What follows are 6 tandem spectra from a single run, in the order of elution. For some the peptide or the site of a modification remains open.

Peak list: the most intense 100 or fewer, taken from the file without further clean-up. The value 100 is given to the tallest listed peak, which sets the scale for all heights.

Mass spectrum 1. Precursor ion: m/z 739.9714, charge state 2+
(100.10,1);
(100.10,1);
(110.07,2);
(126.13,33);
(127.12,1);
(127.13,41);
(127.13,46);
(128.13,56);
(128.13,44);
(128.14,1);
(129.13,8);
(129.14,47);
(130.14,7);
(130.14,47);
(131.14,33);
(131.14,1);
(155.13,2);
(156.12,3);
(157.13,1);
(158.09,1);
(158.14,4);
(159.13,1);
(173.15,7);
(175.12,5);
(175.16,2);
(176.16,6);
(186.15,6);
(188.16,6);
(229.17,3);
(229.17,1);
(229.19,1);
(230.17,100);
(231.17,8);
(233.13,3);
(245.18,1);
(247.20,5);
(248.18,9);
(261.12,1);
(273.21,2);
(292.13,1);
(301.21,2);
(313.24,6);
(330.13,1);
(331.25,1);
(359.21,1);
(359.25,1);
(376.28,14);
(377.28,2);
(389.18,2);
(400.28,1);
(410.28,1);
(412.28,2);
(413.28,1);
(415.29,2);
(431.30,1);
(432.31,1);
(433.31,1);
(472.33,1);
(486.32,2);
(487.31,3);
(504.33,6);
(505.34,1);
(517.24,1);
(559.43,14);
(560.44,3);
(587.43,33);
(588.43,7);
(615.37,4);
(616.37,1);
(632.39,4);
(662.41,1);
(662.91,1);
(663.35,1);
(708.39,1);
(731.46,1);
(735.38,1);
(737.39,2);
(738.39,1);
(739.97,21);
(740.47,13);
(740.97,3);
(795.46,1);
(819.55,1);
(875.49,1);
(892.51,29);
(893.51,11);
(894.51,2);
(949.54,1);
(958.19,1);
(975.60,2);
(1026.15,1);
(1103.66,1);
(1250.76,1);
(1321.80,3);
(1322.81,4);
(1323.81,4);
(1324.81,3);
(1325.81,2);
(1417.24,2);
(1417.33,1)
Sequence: unknown
Precursor neutral mass: 1477.928 Da

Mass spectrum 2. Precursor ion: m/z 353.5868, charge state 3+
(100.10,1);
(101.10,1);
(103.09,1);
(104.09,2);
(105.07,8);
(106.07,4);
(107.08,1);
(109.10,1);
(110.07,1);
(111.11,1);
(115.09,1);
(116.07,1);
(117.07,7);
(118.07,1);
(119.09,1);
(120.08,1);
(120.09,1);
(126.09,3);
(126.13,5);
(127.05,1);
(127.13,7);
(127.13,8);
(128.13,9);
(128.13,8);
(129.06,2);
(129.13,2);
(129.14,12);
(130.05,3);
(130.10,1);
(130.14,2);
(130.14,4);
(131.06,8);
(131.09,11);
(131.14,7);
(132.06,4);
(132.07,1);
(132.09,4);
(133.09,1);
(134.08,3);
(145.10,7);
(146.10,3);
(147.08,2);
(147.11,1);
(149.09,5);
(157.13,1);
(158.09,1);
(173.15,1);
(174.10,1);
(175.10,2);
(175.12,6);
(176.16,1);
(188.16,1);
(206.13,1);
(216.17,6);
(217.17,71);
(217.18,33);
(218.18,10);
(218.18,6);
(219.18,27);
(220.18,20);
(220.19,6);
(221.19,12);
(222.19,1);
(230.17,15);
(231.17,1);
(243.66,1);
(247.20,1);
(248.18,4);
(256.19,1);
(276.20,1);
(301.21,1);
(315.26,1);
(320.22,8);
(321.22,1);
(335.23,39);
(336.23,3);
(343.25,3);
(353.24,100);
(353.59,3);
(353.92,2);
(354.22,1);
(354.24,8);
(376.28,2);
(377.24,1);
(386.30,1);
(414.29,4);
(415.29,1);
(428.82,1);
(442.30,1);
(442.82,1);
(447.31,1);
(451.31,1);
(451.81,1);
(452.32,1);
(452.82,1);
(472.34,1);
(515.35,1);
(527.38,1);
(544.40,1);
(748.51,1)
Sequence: no peptide assigned
Precursor neutral mass: 1057.739 Da

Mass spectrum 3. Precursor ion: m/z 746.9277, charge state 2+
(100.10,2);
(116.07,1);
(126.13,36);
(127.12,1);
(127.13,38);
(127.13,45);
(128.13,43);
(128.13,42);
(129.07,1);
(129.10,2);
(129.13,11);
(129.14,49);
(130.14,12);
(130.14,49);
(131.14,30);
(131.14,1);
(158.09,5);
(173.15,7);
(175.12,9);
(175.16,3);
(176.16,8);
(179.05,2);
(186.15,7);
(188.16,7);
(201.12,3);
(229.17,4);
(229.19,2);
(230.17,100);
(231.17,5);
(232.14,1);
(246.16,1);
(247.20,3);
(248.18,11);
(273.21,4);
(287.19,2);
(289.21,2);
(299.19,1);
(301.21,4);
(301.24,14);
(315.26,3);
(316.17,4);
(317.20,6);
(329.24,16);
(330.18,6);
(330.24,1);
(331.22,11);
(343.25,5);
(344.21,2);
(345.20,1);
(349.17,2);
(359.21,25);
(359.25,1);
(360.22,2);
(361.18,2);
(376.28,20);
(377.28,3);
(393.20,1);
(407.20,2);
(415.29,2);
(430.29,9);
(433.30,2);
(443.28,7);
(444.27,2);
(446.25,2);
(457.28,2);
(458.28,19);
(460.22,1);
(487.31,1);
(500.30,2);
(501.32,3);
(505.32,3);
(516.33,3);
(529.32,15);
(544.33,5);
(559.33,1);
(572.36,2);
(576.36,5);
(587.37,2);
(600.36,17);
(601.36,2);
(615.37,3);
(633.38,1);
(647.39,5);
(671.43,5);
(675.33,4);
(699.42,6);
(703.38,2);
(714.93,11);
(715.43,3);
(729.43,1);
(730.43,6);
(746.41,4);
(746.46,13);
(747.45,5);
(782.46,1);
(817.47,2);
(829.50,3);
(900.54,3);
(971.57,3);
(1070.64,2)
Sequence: (tmt)-EVAAVM(ox)AAEK(tmt), 0.99
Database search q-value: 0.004
Precursor neutral mass: 1491.841 Da
Explained peaks:
ion	m/z
tag reporter	126.13
tag reporter	127.12
tag reporter	127.13
tag reporter	127.13
tag reporter	128.13
tag reporter	128.13
tag reporter	129.13
tag reporter	129.14
tag reporter	130.14
tag reporter	130.14
tag reporter	131.14
tag reporter	131.14
cleaved tag	230.17
cleaved tag 13C	231.17
a1	331.22
b1	359.21
y1-NH3	359.25
b1 13C	360.22
y1	376.28
y1 13C	377.28
a2	430.29
b2	458.28
y2-H2O	487.31
a3	501.32
y2	505.32
b3	529.32
y3-NH3	559.33
a4	572.36
y3	576.36
b4	600.36
b4 13C	601.36
y4	647.39
a5	671.43
b5	699.42
prec-CH4SO²⁺	714.93
prec-CH4SO²⁺ 13C	715.43
y5-CH4SO	730.43
b6-CH4SO	782.46
y6-CH4SO	829.50
y7-CH4SO	900.54
y8-CH4SO	971.57
y9-CH4SO	1070.64

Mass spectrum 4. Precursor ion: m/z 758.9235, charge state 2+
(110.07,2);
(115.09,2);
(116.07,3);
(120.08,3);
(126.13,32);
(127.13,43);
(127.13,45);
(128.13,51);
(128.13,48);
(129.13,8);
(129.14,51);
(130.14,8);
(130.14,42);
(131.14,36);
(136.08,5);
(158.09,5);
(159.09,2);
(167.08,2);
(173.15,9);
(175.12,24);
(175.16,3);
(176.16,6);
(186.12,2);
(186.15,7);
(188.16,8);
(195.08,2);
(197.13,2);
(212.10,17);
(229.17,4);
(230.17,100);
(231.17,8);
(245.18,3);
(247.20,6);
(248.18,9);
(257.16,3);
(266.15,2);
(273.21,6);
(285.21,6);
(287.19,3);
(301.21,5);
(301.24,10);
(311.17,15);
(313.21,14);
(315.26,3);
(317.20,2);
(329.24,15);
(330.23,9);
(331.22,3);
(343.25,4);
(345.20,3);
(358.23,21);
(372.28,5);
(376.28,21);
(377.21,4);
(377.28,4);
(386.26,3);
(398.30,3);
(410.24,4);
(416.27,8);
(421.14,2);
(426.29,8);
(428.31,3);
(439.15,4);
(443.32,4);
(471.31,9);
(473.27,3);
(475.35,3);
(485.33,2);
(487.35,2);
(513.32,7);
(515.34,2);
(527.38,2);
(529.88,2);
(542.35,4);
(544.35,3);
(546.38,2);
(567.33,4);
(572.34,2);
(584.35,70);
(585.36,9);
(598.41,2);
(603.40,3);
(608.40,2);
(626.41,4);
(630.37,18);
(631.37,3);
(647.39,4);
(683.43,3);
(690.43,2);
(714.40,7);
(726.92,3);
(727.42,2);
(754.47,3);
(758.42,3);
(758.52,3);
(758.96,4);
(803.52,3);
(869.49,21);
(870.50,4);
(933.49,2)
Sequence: no reliable match
Precursor neutral mass: 1515.832 Da
Some peaks fit a peptide that may have been co-isolated: (tmt)-QLAGDISGAVK(tmt) (2+), giving y1 376.28, b2 471.31, y2 475.35, b3 542.35, y3 546.38, y4 603.40, y5 690.43, b5 714.40, y6 803.52

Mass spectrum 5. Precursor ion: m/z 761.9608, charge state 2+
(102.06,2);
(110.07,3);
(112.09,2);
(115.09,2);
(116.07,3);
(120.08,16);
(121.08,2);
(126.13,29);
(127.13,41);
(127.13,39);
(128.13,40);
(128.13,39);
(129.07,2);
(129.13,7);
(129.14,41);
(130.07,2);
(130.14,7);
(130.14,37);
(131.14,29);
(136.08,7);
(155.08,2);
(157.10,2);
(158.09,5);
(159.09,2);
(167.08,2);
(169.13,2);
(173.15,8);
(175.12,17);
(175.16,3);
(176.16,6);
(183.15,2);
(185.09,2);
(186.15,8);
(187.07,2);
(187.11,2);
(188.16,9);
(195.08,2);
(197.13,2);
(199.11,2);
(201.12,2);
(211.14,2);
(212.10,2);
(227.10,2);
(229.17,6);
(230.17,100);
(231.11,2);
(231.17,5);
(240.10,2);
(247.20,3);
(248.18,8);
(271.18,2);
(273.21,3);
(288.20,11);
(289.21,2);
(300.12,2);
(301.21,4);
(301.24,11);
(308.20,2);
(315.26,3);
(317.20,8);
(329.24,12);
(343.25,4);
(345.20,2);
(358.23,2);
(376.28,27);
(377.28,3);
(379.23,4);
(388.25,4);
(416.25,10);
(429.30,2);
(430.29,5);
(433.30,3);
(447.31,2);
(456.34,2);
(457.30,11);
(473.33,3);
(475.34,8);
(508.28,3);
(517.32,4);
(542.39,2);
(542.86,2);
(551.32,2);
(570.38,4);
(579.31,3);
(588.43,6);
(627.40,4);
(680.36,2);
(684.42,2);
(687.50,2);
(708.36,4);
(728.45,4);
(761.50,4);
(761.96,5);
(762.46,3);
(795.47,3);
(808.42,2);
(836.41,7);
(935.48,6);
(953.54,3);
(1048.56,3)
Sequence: (tmt)-WYEQVIVK(tmt), 0.90
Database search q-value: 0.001
Precursor neutral mass: 1521.907 Da
Explained peaks:
ion	m/z
immonium E	102.06
tag reporter	126.13
tag reporter	127.13
tag reporter	127.13
tag reporter	128.13
tag reporter	128.13
tag reporter	129.13
tag reporter	129.14
tag reporter	130.14
tag reporter	130.14
tag reporter	131.14
immonium Y	136.08
immonium W	159.09
cleaved tag	230.17
cleaved tag 13C	231.17
y1	376.28
y1 13C	377.28
a1	388.25
b1	416.25
y2	475.34
a2	551.32
b2	579.31
y3	588.43
a3	680.36
y4	687.50
b3	708.36
prec²⁺	761.96
prec²⁺ 13C	762.46
a4	808.42
b4	836.41
b5	935.48
b6	1048.56

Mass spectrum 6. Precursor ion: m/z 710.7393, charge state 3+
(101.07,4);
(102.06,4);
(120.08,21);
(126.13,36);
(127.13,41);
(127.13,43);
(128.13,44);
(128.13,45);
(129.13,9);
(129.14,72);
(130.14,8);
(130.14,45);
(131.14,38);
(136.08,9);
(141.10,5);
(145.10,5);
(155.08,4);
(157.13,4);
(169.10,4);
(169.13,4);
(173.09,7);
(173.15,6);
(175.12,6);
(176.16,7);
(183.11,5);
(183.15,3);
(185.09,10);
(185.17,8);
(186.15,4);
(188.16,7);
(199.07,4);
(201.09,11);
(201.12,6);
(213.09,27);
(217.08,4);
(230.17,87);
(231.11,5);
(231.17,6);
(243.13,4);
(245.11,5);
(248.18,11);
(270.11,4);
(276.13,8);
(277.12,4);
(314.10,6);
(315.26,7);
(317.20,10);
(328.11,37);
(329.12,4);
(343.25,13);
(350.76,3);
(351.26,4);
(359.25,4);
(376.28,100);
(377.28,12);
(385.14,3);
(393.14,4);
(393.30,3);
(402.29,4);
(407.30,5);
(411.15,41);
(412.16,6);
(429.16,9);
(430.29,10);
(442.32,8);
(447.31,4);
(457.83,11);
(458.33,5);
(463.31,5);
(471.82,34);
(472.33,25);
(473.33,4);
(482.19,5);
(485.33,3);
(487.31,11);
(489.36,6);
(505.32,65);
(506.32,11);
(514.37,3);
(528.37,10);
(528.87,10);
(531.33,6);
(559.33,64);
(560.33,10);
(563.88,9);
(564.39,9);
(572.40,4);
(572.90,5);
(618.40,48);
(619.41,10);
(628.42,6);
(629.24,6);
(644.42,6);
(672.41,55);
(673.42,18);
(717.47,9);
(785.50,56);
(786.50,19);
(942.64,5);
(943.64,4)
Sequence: (tmt)-SLEILPDDTAEVIEK(tmt), 0.99
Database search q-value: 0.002
From protein: Tudor domain-containing protein (EHUX00137_LOCUS3701, R1FHT0)
Position in protein: 198-212
Precursor neutral mass: 2129.196 Da
Explained peaks:
ion	m/z
immonium E	102.06
tag reporter	126.13
tag reporter	127.13
tag reporter	127.13
tag reporter	128.13
tag reporter	128.13
tag reporter	129.13
tag reporter	129.14
tag reporter	130.14
tag reporter	130.14
tag reporter	131.14
internal TA-CO	145.10
internal TA-H2O	155.08
internal TA	173.09
internal PD-CO	185.09
internal DT-H2O	199.07
internal AE	201.09
internal PD	213.09
internal DT	217.08
cleaved tag	230.17
cleaved tag 13C	231.17
internal LE	243.13
b1	317.20
internal PDD	328.11
internal PDD 13C	329.12
y1-NH3	359.25
y1	376.28
y1 13C	377.28
a2	402.29
internal PDDT	429.16
b2	430.29
y2-H2O	487.31
y2	505.32
y2 13C	506.32
a3	531.33
b3	559.33
b3 13C	560.33
y3	618.40
y3 13C	619.41
internal PDDTAE	629.24
a4	644.42
b4	672.41
b4 13C	673.42
y4	717.47
b5	785.50
b5 13C	786.50

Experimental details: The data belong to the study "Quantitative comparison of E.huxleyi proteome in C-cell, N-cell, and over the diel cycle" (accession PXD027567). Material from Emiliania huxleyi was analysed. Quantitative TMT proteomics of whole-cell Emiliania huxleyi proteome over a 24 hour light/dark cycle, and comparing calcifying C-cells with non-calcifying N-cells. The design samples time points across the diel cycle. Proteolysis: trypsin. Measured on Q Exactive HF (HCD).